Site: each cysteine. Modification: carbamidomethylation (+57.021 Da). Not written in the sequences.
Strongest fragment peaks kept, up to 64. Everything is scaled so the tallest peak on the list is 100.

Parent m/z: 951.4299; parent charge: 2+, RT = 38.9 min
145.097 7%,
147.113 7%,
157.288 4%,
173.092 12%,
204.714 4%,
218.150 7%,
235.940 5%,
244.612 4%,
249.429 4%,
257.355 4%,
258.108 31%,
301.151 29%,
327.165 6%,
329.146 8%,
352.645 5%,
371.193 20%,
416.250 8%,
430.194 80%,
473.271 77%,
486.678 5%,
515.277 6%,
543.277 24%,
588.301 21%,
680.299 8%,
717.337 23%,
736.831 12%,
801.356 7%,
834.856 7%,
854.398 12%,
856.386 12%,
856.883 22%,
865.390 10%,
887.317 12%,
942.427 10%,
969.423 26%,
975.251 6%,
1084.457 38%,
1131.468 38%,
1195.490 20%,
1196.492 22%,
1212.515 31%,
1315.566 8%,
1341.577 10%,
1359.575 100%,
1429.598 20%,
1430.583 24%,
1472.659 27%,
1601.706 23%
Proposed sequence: TAQEIFQDN[Deamidated]HEDGPTAK, probability 99%
Theoretical neutral mass: 1900.8439 Da
Precursor error: +0.7 ppm
Organism: Homo sapiens
Neutral mass: 1900.845 Da
Fragment matches:
145.097 7% a2,
147.113 7% y1,
157.288 4% ?,
173.092 12% b2,
204.714 4% ?,
218.150 7% y2,
235.940 5% ?,
244.612 4% ?,
249.429 4% ?,
257.355 4% ?,
258.108 31% QE internal,
301.151 29% b3,
327.165 6% GPTA internal,
329.146 8% AQE internal,
352.645 5% ?,
371.193 20% QEI internal,
416.250 8% y4,
430.194 80% b4,
473.271 77% y5,
486.678 5% ?,
515.277 6% ?,
543.277 24% b5,
588.301 21% y6,
680.299 8% y12(2+),
717.337 23% y7,
736.831 12% y13(2+),
801.356 7% y14(2+),
834.856 7% ?,
854.398 12% y8,
856.386 12% y15-H2O(2+),
856.883 22% y15-NH3(2+),
865.390 10% y15(2+),
887.317 12% ?,
942.427 10% precursor-H2O(2+),
969.423 26% y9,
975.251 6% ?,
1084.457 38% y10,
1131.468 38% ?,
1195.490 20% y11-NH3,
1196.492 22% y11-NH3 13C,
1212.515 31% y11,
1315.566 8% ?,
1341.577 10% y12-H2O,
1359.575 100% y12,
1429.598 20% b12,
1430.583 24% ?,
1472.659 27% y13,
1601.706 23% y14

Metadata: Sample organism: Homo sapiens. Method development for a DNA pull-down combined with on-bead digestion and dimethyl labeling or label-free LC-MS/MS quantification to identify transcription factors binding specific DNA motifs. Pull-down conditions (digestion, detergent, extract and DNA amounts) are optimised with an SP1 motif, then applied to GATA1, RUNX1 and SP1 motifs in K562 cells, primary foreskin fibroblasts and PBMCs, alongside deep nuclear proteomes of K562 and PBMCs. Experimental condition: material: peripheral blood mononuclear cell nuclear extract; treatment: none (nuclear proteome); extract: nuclear extract, FASP digest; method: label-free, SAX fractionation; fraction: SAX pH 4. Ions fragmented via HCD.